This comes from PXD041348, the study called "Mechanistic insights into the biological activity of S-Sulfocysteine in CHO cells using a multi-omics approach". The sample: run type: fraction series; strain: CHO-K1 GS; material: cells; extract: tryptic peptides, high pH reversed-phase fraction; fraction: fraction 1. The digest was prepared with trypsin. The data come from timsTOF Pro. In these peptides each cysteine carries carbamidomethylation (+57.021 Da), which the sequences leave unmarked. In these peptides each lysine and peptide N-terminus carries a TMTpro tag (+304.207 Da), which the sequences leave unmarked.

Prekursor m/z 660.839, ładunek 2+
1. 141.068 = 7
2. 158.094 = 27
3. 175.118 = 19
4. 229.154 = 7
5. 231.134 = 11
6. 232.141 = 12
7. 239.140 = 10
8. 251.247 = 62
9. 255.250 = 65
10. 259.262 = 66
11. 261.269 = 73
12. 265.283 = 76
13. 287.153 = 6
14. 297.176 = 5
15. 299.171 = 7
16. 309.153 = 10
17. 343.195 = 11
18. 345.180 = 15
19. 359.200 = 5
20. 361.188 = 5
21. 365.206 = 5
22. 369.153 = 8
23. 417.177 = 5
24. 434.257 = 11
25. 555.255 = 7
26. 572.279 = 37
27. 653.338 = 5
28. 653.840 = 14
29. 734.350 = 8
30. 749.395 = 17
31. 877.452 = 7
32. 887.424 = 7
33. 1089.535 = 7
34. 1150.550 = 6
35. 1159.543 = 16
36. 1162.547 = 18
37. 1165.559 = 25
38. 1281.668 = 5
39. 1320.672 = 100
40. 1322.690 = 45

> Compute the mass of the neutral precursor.
1319.663 Da, from (m/z − 1.00728) × 2.

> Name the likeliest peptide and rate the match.
EVTDQPDGR
Probability: 0.99

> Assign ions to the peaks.
y1 (175.118); y2 (232.141); y5 (572.279); y8 (887.424); b1 (434.257); b4 (749.395); b5 (877.452); b7 (1089.535); y1-NH3 (158.094); y5-NH3 (555.255); p (1320.672)

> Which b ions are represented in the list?
b1, b4, b5 and b7.